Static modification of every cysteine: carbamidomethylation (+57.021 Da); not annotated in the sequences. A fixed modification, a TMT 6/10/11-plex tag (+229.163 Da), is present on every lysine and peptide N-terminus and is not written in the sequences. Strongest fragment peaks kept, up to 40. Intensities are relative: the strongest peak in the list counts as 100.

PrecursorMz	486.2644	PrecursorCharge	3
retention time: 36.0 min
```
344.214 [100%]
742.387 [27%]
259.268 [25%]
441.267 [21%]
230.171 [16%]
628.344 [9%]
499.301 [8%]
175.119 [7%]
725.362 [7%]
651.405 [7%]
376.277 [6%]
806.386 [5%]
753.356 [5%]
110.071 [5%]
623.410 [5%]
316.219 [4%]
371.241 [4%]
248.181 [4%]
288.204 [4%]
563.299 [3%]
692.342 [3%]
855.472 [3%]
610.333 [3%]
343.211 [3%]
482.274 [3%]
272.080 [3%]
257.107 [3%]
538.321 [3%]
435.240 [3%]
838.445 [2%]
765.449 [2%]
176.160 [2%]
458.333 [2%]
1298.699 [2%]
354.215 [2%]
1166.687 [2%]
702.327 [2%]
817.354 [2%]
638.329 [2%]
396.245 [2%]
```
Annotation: 175.119 y1 +R; 288.204 y2 +L; 435.240 y3 +M[+15.9949]; 563.299 y4 +Q; 692.342 y5 +E; 806.386 y6 +N; 344.214 b1 +N; 441.267 b2 +P; 538.321 b3 +P; 651.405 b4 +I; 765.449 b5 +N; 371.241 y3-CH4SO; 499.301 y4-CH4SO; 628.344 y5-CH4SO; 742.387 y6-CH4SO; 855.472 y7-CH4SO; 316.219 a1; 623.410 a4; 230.171 cleaved tag
Interpretation: NPPINEQM[+15.9949]LR (almost certain)
PTMs: oxidation on M8; Intensity explained: 73%; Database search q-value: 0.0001; From protein: UPF0154 protein YneF (yneF, P45708); Protein positions: 36-45; Taxon: Bacillus subtilis; Neutral mass: 1455.771 Da; Order not shown by the fragments: none

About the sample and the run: In terms of species, the sample is from Bacillus subtilis PY79. Cleaved with trypsin. Which instrument? Orbitrap Fusion.